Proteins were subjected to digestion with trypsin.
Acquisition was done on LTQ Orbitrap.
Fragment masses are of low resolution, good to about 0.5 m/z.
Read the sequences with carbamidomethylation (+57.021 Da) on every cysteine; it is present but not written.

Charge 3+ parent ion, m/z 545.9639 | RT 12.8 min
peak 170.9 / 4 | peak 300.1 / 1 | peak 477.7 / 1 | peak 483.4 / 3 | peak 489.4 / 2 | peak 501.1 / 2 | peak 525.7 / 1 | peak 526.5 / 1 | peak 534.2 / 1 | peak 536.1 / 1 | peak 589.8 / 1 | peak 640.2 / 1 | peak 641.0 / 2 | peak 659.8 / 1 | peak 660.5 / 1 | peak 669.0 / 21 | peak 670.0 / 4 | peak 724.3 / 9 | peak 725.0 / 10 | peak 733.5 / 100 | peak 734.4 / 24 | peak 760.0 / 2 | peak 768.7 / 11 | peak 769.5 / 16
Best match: VAEGTQAMTVYKPIK (confidence 0.90)
Calculated monoisotopic mass: 1634.8702 Da
Intensity explained: 66%
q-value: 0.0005
Source protein: D-xylose ABC transporter, periplasmic substrate-binding protein (Rpic_4913, B2UK96)
Protein positions: 257-271
Neutral mass: 1634.870 Da
Stretches of unproven order: G4-K15
Ion assignments: 669.0: y12++, 733.5: y13++, 768.7: y14++, 170.9: b2, 724.3: y13-H2O++, 483.4: y13-H2O+++